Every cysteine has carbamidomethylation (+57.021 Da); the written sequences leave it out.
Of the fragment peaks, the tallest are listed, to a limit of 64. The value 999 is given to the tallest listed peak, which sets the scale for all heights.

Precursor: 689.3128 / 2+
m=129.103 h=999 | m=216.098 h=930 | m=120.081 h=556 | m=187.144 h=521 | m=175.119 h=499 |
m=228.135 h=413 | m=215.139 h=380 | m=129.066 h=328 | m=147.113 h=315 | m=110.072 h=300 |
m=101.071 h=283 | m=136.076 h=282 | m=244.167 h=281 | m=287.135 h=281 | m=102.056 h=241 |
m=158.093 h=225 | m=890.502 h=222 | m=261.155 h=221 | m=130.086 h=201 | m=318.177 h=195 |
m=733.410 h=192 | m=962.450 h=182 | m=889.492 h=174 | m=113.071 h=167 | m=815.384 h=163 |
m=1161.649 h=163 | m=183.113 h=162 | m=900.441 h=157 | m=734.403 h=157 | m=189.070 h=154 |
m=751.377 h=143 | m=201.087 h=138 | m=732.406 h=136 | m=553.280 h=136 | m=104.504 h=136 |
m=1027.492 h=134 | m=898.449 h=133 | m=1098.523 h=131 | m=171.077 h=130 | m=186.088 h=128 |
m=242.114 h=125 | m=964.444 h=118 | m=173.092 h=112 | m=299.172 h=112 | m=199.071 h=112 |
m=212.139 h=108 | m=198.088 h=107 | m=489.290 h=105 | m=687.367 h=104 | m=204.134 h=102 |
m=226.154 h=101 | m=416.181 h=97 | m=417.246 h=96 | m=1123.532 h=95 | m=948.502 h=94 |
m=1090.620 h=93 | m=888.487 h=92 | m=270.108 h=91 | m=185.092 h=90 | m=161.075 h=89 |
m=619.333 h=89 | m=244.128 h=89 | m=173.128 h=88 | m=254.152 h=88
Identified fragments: 129.103 = y1-H2O; 216.098 = b2; 120.081 = imm F; 147.113 = y1; 287.135 = b3; 102.056 = imm E; 130.086 = y1-NH3; 962.450 = y7; 815.384 = y6; 751.377 = y6-CH4SO; 553.280 = y4; 1027.492 = y8-CH4SO; 898.449 = y7-CH4SO; 199.071 = b2-NH3; 198.088 = b2-H2O; 489.290 = y4-CH4SO; 416.181 = b4; 270.108 = b3-NH3
Interpretation: TNAEFFDM[+15.9949]MKK (weak) / TNAEFFDMM[+15.9949]KK (weak)
These differ only in where the modification sits.
From protein: Transcription termination factor Rho (rho, A0ABR4RBF0) | Protein positions: 408-418 | Measured neutral mass: 1376.611 Da

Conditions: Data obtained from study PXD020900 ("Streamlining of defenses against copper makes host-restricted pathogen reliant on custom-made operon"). Biological source: Bordetella bronchiseptica. Recorded for this sample: material: cells; medium: Stainer-Scholte medium. Protease: trypsin. The spectra were recorded on Q Exactive.